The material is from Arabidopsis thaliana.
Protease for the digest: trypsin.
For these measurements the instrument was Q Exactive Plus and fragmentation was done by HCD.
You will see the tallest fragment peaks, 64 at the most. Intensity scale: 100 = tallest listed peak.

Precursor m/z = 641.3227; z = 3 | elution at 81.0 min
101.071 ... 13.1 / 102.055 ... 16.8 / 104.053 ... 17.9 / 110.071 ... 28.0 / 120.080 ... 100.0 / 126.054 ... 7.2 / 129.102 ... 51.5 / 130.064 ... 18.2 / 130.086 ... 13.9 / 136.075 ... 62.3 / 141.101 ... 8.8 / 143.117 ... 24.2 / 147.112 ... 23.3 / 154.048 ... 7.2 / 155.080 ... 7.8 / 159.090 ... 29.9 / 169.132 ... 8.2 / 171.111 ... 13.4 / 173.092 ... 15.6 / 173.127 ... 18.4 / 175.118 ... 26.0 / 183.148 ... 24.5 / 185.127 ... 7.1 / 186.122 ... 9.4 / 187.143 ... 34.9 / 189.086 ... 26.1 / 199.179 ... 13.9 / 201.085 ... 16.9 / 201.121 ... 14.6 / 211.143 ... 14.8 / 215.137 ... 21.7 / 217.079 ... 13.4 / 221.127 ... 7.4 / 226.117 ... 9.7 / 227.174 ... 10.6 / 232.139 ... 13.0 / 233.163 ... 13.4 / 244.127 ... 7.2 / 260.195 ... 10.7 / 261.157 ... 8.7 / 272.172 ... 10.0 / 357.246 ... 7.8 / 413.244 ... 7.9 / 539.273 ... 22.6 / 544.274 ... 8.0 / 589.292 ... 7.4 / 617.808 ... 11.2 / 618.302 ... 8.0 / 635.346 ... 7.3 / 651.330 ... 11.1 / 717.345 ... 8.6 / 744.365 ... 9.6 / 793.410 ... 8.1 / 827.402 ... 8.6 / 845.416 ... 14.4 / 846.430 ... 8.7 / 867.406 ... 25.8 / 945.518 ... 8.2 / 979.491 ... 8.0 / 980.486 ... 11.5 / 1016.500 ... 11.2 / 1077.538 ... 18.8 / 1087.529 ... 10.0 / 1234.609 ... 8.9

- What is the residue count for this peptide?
  Residue count: 16.

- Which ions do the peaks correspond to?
  260.195 (y2); 651.330 (y5); 867.406 (y7); 980.486 (y8); 1077.538 (y9); 539.273 (y9^2); 171.111 (b2); 413.244 (b3); 744.365 (b6); 845.416 (b7); 827.402 (b7-18); 143.117 (a2); 102.055 (Imm-E); 104.053 (Imm-M); 120.080 (Imm-F)

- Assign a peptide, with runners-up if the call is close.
  GLK(+114.04)EAMTPLSEFEDKL
Est. probability: 99%

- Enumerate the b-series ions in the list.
  b2, b3, b6 and b7.

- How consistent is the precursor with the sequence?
  By calculation the m/z is 641.3240, which means an error of -2.1 ppm.